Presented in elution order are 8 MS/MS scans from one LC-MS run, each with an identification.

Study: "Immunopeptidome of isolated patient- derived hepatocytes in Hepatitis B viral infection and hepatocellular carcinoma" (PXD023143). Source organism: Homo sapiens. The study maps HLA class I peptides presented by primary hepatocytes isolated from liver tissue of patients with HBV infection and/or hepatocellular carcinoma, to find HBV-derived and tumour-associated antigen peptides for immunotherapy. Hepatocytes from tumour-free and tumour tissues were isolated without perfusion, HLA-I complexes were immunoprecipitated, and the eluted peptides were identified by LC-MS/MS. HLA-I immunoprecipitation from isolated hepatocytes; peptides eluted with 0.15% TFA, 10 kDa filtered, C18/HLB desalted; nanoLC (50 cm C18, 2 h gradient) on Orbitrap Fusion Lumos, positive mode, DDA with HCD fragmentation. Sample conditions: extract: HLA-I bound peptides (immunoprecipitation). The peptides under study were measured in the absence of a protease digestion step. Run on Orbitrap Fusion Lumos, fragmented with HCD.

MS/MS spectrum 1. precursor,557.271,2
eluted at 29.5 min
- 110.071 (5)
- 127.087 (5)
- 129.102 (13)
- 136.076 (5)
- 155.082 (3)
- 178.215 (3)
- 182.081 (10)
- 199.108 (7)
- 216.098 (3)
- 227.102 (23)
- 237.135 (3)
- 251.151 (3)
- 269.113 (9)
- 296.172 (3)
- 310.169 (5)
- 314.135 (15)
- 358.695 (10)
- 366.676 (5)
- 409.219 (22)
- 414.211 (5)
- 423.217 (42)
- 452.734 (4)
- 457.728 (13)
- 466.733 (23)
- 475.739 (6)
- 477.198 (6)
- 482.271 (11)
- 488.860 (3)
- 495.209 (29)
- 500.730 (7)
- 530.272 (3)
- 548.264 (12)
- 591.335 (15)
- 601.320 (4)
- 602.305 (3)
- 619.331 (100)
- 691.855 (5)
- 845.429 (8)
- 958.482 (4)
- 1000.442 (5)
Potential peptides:
1. LPRDHPESY: 99%
Monoisotopic mass: 1112.5251 Da
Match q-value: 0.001
Precursor neutral mass: 1112.527 Da
Peak identities:
ion	m/z
b5	619.331
b7 2+	423.217
y4	495.209
b8 2+	466.733
int(PE)	227.102
a5	591.335
int(PES)	314.135
b8-H2O 2+	457.728
precursor-H2O 2+	548.264
b4	482.271
b6 2+	358.695
y1	182.081
y2	269.113
b7	845.429
int(PE-CO)	199.108
y8 2+	500.730
y4-H2O	477.198
imm Y	136.076
y8	1000.442
b5 2+	310.169
imm H	110.071
b7-H2O 2+	414.211
b5-H2O	601.320
b5-NH3	602.305

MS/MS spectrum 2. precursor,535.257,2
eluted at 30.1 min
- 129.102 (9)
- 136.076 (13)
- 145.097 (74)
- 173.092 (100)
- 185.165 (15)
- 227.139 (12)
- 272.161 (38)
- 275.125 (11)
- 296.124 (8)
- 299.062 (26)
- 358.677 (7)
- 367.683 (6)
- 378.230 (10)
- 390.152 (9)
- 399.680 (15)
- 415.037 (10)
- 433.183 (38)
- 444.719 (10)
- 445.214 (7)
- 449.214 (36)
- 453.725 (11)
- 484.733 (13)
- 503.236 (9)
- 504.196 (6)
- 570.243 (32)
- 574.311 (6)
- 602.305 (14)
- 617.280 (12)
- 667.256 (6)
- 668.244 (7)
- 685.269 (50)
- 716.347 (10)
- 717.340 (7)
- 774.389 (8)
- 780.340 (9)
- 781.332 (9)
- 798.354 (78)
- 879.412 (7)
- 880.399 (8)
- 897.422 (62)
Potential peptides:
1. TAVIDHHNY: 99%
Monoisotopic mass: 1068.4989 Da
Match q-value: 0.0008
Precursor neutral mass: 1068.499 Da
Peak identities:
ion	m/z
b2	173.092
y6	798.354
a2	145.097
y7	897.422
y5	685.269
b3	272.161
y3	433.183
y7 2+	449.214
y4	570.243
y6 2+	399.680
y8 2+	484.733
imm Y	136.076
int(HH)	275.125
b8 2+	444.719
y6-NH3	781.332
int(IDHH)	503.236
y6-H2O	780.340
int(DHH)	390.152
b7	774.389
y7-NH3	880.399
y2	296.124
y7-H2O	879.412
y5-NH3	668.244
y5-H2O	667.256
int(DHHN)	504.196

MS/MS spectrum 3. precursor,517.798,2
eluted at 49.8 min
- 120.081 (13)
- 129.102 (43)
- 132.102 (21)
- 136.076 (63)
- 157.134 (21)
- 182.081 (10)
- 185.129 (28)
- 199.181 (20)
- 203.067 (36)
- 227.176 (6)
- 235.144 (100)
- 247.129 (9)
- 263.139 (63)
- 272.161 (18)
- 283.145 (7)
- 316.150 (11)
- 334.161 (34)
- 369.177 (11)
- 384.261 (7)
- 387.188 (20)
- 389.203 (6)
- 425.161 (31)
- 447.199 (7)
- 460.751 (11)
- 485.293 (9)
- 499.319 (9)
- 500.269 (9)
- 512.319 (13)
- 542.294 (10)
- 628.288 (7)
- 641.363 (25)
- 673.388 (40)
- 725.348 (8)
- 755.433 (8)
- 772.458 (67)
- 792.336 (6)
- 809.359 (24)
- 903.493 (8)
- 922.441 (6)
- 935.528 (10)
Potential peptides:
1. VYVGVKQEI: 99%
Monoisotopic mass: 1033.5808 Da
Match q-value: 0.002
Precursor neutral mass: 1033.581 Da
Peak identities:
ion	m/z
a2	235.144
y7	772.458
b2	263.139
imm Y	136.076
y6	673.388
y1	132.102
y8	935.528
y4-NH3	500.269
y7-NH3	755.433
b8	903.493
int(VGVK)	384.261
y3	389.203

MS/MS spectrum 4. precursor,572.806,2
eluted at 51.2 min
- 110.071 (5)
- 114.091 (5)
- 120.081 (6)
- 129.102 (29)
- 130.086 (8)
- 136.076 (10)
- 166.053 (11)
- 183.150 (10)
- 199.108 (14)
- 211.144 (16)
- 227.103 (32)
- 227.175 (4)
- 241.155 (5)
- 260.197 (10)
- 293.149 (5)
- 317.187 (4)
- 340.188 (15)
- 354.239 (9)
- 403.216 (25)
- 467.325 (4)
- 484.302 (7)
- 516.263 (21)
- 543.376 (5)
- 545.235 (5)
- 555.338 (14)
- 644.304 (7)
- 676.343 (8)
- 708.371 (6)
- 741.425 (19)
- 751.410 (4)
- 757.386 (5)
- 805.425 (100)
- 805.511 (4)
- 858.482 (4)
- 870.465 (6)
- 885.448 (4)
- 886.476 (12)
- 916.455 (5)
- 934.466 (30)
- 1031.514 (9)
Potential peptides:
1. LPEPSIRSVM(+15.99): 99%
Monoisotopic mass: 1143.5958 Da
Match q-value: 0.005
Precursor neutral mass: 1143.597 Da
Peak identities:
ion	m/z
y7	805.425
int(PE)	227.103
y8	934.466
y7 2+	403.216
y9 2+	516.263
y7-CH4SO	741.425
b2	211.144
b3	340.188
int(PE-CO)	199.108
y1	166.053
a2	183.150
y9	1031.514
y8-CH4SO	870.465
y6	708.371
y8-H2O	916.455

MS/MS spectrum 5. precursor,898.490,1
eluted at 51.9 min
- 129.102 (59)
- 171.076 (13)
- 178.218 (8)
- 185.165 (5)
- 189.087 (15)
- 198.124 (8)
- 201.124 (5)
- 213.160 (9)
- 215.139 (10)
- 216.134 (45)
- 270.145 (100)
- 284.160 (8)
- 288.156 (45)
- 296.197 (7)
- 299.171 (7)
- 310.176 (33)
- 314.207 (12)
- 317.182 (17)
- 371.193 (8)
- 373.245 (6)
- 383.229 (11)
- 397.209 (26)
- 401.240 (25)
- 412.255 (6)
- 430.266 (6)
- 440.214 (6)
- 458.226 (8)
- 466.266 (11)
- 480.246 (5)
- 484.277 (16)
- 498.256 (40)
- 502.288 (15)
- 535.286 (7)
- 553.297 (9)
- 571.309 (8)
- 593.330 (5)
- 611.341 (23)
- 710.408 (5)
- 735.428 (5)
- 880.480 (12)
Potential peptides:
1. STVLTSKY: 99%
Monoisotopic mass: 897.4807 Da
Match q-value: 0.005
Precursor neutral mass: 897.483 Da
Peak identities:
ion	m/z
int(SK)	216.134
b3	288.156
y4	498.256
y2	310.176
y3	397.209
b4	401.240
y5	611.341
int(TSK)	317.182
b5-H2O	484.277
b5	502.288
b2	189.087
int(TVL)	314.207
precursor-H2O	880.480
b4-H2O	383.229
int(LT)	215.139
int(VL)	213.160
b6-H2O	571.309
int(SK-H2O)	198.124
int(TVL-H2O)	296.197
int(TSK-H2O)	299.171
int(LTSK)	430.266
a4	373.245
y5-H2O	593.330
int(VL-CO)	185.165
y6	710.408
int(TV)	201.124
y4-H2O	480.246

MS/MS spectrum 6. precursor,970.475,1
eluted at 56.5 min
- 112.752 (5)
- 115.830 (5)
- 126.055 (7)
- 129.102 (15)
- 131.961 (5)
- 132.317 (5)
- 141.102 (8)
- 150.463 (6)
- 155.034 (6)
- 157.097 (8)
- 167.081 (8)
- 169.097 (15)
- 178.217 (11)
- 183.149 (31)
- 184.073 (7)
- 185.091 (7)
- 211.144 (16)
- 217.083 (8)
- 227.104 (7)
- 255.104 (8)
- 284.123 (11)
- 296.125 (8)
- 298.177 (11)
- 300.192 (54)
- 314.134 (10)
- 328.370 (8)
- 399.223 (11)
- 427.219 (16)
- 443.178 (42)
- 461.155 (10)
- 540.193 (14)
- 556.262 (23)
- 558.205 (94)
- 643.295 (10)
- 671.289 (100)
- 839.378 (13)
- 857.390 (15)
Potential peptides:
1. LPSEEDPAL: 99%
Monoisotopic mass: 969.4655 Da
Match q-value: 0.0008
Precursor neutral mass: 969.468 Da
Peak identities:
ion	m/z
b6	671.289
int(PSEED)	558.205
y3	300.192
int(PSEE)	443.178
a2	183.149
b5	556.262
b4	427.219
b2	211.144
int(PA)	169.097
y8	857.390
b8	839.378
b3	298.177
int(DPA)	284.123
a4	399.223
int(SEED)	461.155
int(PSE)	314.134
a6	643.295
int(PA-CO)	141.102
int(PSE-H2O)	296.125
int(SE)	217.083
int(PS-CO)	157.097
int(PS-H2O)	167.081
int(PS)	185.091

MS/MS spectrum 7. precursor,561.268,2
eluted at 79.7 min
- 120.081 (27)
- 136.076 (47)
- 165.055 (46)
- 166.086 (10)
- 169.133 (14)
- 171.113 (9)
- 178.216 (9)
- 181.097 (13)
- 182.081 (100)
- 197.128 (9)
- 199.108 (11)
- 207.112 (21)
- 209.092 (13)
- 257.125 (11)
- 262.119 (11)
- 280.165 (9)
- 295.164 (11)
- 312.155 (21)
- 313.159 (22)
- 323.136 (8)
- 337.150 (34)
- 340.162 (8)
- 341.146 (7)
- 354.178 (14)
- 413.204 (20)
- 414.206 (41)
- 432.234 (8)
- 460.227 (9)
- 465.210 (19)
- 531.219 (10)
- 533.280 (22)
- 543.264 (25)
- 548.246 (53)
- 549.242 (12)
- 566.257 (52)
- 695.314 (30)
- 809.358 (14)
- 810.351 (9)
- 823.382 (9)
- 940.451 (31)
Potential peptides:
1. (-17.03)-QPQQTFNIY: 99%
Monoisotopic mass: 1120.5189 Da
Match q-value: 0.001
Precursor neutral mass: 1120.521 Da
Peak identities:
ion	m/z
y1	182.081
b5-H2O	548.246
b5	566.257
imm Y	136.076
b3	337.150
b8	940.451
b6-H2O	695.314
imm F	120.081
b4	465.210
b7-H2O	809.358
int(PQQ)	354.178
b2	209.092
a2	181.097
int(FN)	262.119
int(QQ)	257.125
y2	295.164

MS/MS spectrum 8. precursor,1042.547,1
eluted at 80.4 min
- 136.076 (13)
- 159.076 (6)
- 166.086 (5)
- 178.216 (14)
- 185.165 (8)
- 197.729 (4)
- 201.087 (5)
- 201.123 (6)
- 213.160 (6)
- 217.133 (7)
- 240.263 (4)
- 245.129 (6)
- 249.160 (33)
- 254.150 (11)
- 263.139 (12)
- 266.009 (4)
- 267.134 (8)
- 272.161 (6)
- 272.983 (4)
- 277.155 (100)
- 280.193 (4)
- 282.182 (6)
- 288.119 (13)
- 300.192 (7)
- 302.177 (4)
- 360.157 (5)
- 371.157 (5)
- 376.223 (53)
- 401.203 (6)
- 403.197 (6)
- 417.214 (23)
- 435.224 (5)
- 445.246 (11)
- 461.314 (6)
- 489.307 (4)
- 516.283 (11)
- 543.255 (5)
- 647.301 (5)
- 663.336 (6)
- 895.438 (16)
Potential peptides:
1. IYVISAETF: 99%
Monoisotopic mass: 1041.5383 Da
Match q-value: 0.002
Precursor neutral mass: 1041.540 Da
Peak identities:
ion	m/z
b2	277.155
b3	376.223
a2	249.160
imm Y	136.076
int(SAE)	288.119
int(YV)	263.139
int(ISA-H2O)	254.150
int(VI-CO)	185.165
y2	267.134
int(VIS)	300.192
int(SA)	159.076
int(ISAE)	401.203
int(VIS-H2O)	282.182
int(VI)	213.160
int(ISA)	272.161
int(IS)	201.123
a4	461.314
y1	166.086
int(AE)	201.087
b4	489.307